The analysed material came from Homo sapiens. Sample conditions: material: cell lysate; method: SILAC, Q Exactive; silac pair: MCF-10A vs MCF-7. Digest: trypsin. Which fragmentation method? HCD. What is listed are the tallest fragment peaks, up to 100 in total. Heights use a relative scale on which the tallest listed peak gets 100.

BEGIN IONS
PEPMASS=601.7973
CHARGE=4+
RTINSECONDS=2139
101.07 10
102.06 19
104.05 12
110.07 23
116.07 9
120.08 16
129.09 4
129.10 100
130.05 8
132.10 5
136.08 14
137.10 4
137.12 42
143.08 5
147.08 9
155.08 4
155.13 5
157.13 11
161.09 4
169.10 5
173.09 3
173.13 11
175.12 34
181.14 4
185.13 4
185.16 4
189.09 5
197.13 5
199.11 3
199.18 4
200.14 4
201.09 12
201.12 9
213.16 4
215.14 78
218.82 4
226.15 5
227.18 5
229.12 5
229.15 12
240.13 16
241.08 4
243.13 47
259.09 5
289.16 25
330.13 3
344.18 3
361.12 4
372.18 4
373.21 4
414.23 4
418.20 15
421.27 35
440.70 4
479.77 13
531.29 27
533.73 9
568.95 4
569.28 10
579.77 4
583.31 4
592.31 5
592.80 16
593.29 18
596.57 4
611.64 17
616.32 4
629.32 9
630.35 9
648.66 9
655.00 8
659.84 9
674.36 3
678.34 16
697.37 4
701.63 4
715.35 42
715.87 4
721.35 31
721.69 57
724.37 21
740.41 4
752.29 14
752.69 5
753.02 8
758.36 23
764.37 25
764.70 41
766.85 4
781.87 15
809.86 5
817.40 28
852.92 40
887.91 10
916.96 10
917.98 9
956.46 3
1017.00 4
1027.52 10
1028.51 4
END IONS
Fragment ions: 175.12 (y1); 289.16 (y2); 418.20 (y3); 531.29 (y4); 630.35 (y5); 659.84 (y11^2); 724.37 (y12^2); 781.87 (y13^2); 817.40 (y14^2); 852.92 (y15^2); 568.95 (y15^3); 916.96 (y16^2); 611.64 (y16^3); 1017.00 (y18^2); 678.34 (y18^3); 721.35 (y19^3); 764.37 (y20^3); 243.13 (b2); 372.18 (b3); 887.91 (b16^2); 215.14 (a2); 344.18 (a3); 330.13 (int(EEA)); 102.06 (Imm-E); 104.05 (Imm-M); 721.69 (y19^3 13C); 764.70 (y20^3 13C)
Plausible peptides:
- LEEAEKAADESERGMKVIENR (secure)
Calculated monoisotopic mass: 2403.1700 Da; Error: -4.1 ppm; Bond coverage: 14 of 20; Measured neutral mass: 2403.160 Da